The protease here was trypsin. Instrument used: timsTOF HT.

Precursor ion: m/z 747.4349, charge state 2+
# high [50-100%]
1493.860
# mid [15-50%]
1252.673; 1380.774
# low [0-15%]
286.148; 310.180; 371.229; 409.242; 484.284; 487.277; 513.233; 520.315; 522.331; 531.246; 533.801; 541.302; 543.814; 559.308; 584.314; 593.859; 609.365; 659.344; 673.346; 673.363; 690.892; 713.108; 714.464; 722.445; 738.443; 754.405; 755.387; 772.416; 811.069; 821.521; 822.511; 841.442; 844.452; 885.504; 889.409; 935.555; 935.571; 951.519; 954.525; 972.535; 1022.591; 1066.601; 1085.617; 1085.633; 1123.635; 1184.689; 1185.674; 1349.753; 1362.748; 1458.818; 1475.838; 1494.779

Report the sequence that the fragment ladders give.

Precursor m/z 747.4349 at 2+ works out to 1492.855 Da neutral mass.

We read the y series from the C-terminus, starting from water plus a proton (19.018):
y2 310.180: +291.162 = tentatively K + Y, order unknown
y3 409.242: +99.062 = V
y4 522.331: +113.089 = L/I
y5 609.365: +87.034 = S
y6 722.445: +113.080 = L/I
y7 821.521: +99.076 = V
y8 935.555: +114.034 = N
y9 1022.591: +87.036 = S
y10 1123.635: +101.044 = T
y11 1252.673: +129.038 = E
y12 1380.774: +128.101 = K
Intact peptide (MH+) less the final y ion: 113.09 = L/I

b series, read from the N-terminus, starting from a proton (1.007):
b? 371.229: +370.222 = a gap that this step does not resolve
b? 559.308: +188.079 = tentatively G + M, or S + T, order unknown
b? 673.346: +114.038 = N
b? 772.416: +99.070 = V
b? 885.504: +113.088 = L/I
b? 972.535: +87.031 = S
b? 1085.617: +113.082 = L/I
b? 1184.689: +99.072 = V
Interval from the last b ion to the full peptide (MH+ less H2O): 291.16 = tentatively K + Y, order unknown

So far the sequence reads LKETSNVLSLV<291.162>, with masses in place of the unread parts. Leu and Ile weigh the same, so both are written L.

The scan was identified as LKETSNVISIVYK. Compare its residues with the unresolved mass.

YK weighs 291.158, for the gap of 291.162.
The peptide's calculated mass is 1492.850 Da.

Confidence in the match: 99%
Fragment ions:
- 310.180: y2
- 371.229: b3
- 409.242: y3
- 522.331: y4
- 541.302: b5-H2O
- 559.308: b5
- 609.365: y5
- 673.346: b6
- 690.892: y12^2
- 722.445: y6
- 754.405: b7-H2O
- 755.387: b7-NH3
- 772.416: b7
- 821.521: y7
- 885.504: b8
- 935.555: y8
- 954.525: b9-H2O
- 972.535: b9
- 1022.591: y9
- 1085.617: b10
- 1123.635: y10
- 1184.689: b11
- 1252.673: y11
- 1362.748: y12-H2O
- 1380.774: y12
- 1493.860: precursor